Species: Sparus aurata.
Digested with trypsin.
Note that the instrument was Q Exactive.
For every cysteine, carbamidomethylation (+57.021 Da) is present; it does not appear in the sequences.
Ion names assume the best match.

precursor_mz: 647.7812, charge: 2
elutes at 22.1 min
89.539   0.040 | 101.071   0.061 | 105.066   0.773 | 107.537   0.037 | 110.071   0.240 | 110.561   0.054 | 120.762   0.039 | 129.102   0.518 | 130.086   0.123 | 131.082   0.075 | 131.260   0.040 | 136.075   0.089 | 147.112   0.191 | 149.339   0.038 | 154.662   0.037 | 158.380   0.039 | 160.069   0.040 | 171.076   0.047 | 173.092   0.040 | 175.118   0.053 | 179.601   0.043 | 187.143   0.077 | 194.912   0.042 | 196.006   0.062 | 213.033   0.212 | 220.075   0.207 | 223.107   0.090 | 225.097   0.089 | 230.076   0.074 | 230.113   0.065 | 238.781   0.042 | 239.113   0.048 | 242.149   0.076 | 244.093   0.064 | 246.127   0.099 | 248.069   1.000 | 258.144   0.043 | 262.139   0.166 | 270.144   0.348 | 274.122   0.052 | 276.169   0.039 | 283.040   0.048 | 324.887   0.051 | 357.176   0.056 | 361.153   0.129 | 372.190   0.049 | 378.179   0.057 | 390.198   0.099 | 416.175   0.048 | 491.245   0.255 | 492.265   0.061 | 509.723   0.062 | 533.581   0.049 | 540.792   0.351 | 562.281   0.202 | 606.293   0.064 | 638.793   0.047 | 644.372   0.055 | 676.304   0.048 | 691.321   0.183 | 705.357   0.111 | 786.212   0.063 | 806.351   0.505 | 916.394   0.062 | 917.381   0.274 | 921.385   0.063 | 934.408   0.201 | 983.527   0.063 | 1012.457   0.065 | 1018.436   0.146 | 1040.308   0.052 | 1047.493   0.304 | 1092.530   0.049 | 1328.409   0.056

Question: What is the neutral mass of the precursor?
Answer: Neutral mass = 2 × (m/z − 1.00728) = 1293.548 Da.

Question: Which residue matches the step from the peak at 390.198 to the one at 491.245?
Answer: The difference is 101.047, which corresponds to threonine (T), residue mass 101.048.

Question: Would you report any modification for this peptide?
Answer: Modifications to report: none.

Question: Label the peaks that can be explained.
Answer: 147.11: y1; 262.14: y2; 390.20: y3; 491.25: y4; 562.28: y5; 691.32: y6; 806.35: y7; 934.41: y8; 1047.49: y9; 248.07: b2; 361.15: b3; 129.10: y1-H2O; 130.09: y1-NH3; 372.19: y3-H2O; 916.39: y8-H2O; 917.38: y8-NH3; 220.08: a2; 173.09: int AT; 230.11: int TQ; 242.15: int LQ; 244.09: int QD; 246.13: int CL-CO; 274.12: int CL; 357.18: int LQD; 416.18: int ATQD; 101.07: imm. Q

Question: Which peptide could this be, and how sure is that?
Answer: {"SCLQDEATQDK": "high, 99%"}

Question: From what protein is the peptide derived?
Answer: alpha-1,2-Mannosidase (MAN1C1, A0A671WNB0), residues 708 to 718.

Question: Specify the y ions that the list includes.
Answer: y1, y2, y3, y4, y5, y6, y7, y8 and y9.

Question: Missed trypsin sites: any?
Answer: No.

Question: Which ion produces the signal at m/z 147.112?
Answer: m/z 147.112 corresponds to y1, i.e. the last residue (K), charge 1+.